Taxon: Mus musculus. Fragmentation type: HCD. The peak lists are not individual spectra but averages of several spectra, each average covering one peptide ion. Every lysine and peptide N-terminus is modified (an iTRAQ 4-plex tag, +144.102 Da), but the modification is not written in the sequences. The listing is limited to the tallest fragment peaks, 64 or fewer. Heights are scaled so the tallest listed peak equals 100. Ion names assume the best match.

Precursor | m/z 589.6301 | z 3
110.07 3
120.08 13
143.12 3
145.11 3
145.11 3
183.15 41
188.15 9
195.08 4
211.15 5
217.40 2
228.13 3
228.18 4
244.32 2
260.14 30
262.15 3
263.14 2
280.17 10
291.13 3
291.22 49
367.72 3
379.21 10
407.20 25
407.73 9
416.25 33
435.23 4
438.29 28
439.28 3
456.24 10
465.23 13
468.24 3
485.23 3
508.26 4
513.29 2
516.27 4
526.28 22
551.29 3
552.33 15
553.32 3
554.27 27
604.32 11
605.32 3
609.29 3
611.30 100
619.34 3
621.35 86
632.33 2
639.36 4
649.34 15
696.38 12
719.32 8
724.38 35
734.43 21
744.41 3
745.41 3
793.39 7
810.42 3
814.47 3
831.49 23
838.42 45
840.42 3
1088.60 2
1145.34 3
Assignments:
291.22 → y1+ +K
438.29 → y2+ +F
552.33 → y3+ +N
719.32 → y4+ +S(ph)
465.23 → y6++ +PI
260.14 → b1+ +D
407.20 → b2+ +F
554.27 → b3+ +F
611.30 → b4+ +G
724.38 → b5+ +I
838.42 → b6+ +N
621.35 → y4-H3PO4+
734.43 → y5-H3PO4+
367.72 → y5-H3PO4++
831.49 → y6-H3PO4+
416.25 → y6-H3PO4++
379.21 → a2+
526.28 → a3+
696.38 → a5+
810.42 → a6+
183.15 → internal PI-CO
211.15 → internal PI
228.13 → internal IN
120.08 → imm(F)
145.11 → whole tag
439.28 → y2+ iso1
Match: DFFGINPIS(ph)NFK, 99%
PTMs: phosphorylation on S9
Formula: C75[13C]6H120N17[15N]2O23P
Calculated monoisotopic mass: 1765.8684 Da
Share of listed intensity explained: 80%
Backbone bonds with an ion: 10 of 11
Protein: Sarcalumenin (Srl, Q7TQ48)
Protein positions: 402-413
Taxon: Mus musculus
Stretches of unproven order: P7-I8